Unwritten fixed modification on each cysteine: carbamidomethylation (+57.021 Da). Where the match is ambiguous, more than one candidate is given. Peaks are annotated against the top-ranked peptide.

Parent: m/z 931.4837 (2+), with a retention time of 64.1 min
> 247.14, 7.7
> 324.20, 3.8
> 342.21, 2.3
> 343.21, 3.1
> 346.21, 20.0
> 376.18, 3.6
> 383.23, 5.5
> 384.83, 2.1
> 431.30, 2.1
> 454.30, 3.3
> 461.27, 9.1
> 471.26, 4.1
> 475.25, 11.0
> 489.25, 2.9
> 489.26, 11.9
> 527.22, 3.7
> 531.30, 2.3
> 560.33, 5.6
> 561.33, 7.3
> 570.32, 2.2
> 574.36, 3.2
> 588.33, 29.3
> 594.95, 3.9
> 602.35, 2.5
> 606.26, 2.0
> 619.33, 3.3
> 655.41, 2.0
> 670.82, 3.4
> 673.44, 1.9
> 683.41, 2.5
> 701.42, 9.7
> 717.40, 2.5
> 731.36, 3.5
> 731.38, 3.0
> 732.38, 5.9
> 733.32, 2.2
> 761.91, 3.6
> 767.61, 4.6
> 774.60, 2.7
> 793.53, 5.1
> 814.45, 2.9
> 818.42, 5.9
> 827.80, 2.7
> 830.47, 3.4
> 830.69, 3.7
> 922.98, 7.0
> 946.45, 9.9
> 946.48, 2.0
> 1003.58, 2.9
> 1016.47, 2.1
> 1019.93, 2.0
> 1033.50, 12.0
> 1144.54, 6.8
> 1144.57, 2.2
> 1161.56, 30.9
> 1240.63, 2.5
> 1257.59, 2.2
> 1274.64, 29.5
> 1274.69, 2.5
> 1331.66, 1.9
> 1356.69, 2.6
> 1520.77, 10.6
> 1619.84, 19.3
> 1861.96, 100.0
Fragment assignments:
int(VF)	247.14
b3-H2O	324.20
b3	342.21
int(VFV)	346.21
y3	383.23
a4	461.27
b4-H2O	471.26
b4	489.26
b5-H2O	570.32
b5	588.33
b6-H2O	683.41
b6	701.42
y6	731.38
y7	818.42
precursor-NH3 2+	922.98
y8	946.48
y9-NH3	1016.47
y9	1033.50
y10-NH3	1144.54
y10	1161.56
y11-NH3	1257.59
y11	1274.64
y12-NH3	1356.69
y13	1520.77
y14	1619.84
precursor	1861.96
First choice: EIVFVIQSQSNSFHVK
Probability correct: 99%
Modifications: none | Monoisotopic mass: 1860.9734 Da | Precursor error: -11.0 ppm | Explained intensity: 72% | Bond coverage: 10 of 15 | Source protein: Beta-1,3-glucosyltransferase (B3GLCT, A0AAA9TL60) | Protein positions: 58-73 | Species: Bos taurus

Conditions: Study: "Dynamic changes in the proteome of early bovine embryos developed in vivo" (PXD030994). Species: Bos taurus. Sample details: strain: Holstein (donor dams); material: pooled embryos; setting: developed in vivo; time: 8-12 cell stage. Cleavage enzyme: trypsin. MS/MS acquired on timsTOF Pro.